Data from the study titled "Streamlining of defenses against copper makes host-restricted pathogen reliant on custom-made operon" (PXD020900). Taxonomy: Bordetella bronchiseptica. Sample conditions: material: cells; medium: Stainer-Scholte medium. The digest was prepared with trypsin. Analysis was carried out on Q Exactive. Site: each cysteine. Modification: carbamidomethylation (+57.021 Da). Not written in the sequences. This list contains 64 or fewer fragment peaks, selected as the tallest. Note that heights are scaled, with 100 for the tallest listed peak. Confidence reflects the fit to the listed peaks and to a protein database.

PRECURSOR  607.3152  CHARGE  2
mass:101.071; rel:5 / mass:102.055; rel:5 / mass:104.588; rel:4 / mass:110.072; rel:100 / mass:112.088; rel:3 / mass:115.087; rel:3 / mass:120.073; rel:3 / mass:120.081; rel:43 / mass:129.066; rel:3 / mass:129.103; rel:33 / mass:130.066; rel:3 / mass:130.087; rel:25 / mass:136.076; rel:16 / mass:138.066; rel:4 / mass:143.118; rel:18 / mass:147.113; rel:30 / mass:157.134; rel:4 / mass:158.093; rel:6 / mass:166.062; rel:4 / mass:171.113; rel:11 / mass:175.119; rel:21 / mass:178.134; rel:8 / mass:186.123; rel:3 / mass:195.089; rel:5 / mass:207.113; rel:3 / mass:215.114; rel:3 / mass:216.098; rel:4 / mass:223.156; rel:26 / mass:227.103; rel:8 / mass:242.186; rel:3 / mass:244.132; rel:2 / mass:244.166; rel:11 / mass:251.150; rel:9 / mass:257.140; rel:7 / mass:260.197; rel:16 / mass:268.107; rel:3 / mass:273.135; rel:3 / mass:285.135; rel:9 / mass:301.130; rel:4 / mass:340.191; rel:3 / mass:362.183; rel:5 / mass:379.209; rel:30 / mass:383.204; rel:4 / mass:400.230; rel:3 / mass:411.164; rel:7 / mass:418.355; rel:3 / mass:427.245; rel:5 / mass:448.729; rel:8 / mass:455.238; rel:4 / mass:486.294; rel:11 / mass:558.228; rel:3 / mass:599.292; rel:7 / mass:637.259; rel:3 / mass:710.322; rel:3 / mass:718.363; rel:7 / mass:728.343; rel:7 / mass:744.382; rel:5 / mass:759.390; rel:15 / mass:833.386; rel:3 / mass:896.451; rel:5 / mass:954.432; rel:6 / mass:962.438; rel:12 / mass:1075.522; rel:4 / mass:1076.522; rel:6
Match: AVFHGSEPELK
Match probability: 0.99
Monoisotopic mass: 1212.6139 Da | Error: +1.6 ppm | Intensity explained: 61% | Backbone bonds with an ion: 7 of 10 | Protein match: ATP-grasp domain-containing protein (BB0126, A0A0H3LHL9) | Measured neutral mass: 1212.616 Da
Peak labels:
m/z 147.113: y_1
m/z 260.197: y_2
m/z 486.294: y_4
m/z 759.390: y_7
m/z 896.451: y_8
m/z 448.729: y_8(2+)
m/z 171.113: b_2
m/z 455.238: b_4
m/z 599.292: b_6
m/z 728.343: b_7
m/z 954.432: b_9
m/z 129.103: y_1-H2O
m/z 130.087: y_1-NH3
m/z 242.186: y_2-H2O
m/z 710.322: b_7-H2O
m/z 143.118: a_2
m/z 427.245: a_4
m/z 195.089: internal HG
m/z 227.103: internal EP
m/z 257.140: internal FH-CO
m/z 285.135: internal FH
m/z 411.164: internal HGSE
m/z 102.055: E immonium
m/z 110.072: H immonium
m/z 120.081: F immonium